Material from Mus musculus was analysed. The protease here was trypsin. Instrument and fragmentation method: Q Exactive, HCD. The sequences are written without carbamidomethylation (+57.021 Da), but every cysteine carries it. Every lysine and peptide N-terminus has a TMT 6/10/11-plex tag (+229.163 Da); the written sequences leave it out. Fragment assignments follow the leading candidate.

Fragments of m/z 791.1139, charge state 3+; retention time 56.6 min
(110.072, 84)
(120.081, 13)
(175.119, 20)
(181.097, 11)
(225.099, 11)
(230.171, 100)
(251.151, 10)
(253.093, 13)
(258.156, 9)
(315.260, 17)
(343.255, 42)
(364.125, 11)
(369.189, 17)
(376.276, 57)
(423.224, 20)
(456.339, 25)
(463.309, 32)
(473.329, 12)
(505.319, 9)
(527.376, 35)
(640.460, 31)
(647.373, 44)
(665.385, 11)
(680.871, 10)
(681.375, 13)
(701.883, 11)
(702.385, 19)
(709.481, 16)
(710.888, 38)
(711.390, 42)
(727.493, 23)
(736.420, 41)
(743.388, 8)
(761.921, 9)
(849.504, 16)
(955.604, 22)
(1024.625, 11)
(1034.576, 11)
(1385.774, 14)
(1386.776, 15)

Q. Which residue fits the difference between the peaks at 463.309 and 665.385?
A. The gap is 202.076, which matches tryptophan (W) with oxidation, residue mass 202.074.

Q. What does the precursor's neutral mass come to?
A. By the relation M = (m/z − 1.00728) × 3, M is 2370.320 Da.

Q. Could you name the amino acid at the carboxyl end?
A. Lysine (K).

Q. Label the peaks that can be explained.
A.
376.276: y1 +K
463.309: y2 +S
665.385: y3 +W(+15.99)
736.420: y4 +A
849.504: y5 +L
343.255: b1 +L
456.339: b2 +I
527.376: b3 +A
640.460: b4 +L
727.493: b5 +S
955.604: b7 +ID
1385.774: b11
761.921: b12(2+) +H
647.373: y3-H2O
709.481: b5-H2O
1024.625: b8-H2O
315.260: a1
225.099: int DH-CO
251.151: int HL
253.093: int DH
110.072: immonium H
230.171: intact tag
1386.776: b11 isotope

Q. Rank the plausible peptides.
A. LIALSIDSVEDHLAW(+15.99)SK
Confidence: very likely